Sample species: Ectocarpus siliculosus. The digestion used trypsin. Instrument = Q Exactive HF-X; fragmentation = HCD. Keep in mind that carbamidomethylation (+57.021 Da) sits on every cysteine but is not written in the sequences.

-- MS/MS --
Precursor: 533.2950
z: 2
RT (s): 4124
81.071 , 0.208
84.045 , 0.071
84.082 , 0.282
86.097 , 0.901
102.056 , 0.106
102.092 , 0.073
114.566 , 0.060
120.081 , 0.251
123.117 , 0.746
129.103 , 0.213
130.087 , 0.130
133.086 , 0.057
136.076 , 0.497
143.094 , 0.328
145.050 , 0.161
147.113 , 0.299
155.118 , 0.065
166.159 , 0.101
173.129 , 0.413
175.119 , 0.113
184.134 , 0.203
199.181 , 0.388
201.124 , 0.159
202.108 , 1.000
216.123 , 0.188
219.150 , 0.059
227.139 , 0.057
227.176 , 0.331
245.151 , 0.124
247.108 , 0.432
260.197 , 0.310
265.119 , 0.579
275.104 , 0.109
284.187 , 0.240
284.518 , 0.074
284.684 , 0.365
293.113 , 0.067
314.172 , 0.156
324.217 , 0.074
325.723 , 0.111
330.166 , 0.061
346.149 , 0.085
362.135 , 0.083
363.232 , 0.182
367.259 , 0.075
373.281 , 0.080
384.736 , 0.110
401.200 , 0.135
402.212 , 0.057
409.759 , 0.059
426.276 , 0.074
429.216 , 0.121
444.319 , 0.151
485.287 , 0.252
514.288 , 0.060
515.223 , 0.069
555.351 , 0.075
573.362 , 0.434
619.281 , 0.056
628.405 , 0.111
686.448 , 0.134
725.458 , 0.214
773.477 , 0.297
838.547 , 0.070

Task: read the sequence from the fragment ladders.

For precursor m/z 533.2950 and charge 2+: neutral mass 1064.575 Da.

y ions, from the C-terminus, starting at water plus a proton (19.018):
y1 147.113: +128.095 = K
y2 260.197: +113.084 = L/I
y3 373.281: +113.084 = L/I
y4 444.319: +71.038 = A
y5 573.362: +129.043 = E
y6 686.448: +113.086 = L/I
y7 773.477: +87.029 = S
From the end of the y ladder to the whole peptide (MH+): 292.11 = a gap, perhaps E + Y

The steps fix <gap 292.11>SLEALLK, where a mass stands for residues that they leave open. Read L as L or I.

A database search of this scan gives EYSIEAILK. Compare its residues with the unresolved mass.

Gap 292.11 -> EY (292.106)
Its calculated mass is 1064.575 Da, and the precursor gives 1064.575.

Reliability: very high, 99%
What each peak is:
y(1) 147.113
y(2) 260.197
y(3) 373.281
y(4) 444.319
y(5) 573.362
y(6) 686.448
y(7) 773.477
b(2) 293.113
y(1)-H2O 129.103
y(1)-NH3 130.087
y(5)-H2O 555.351
b(2)-H2O 275.104
b(3)-H2O 362.135
a(1) 102.056
a(2) 265.119
internal IEA 314.172
internal SIE 330.166
immonium E-H2O 84.045
immonium K-NH3 84.082
immonium L/I 86.097
immonium Y 136.076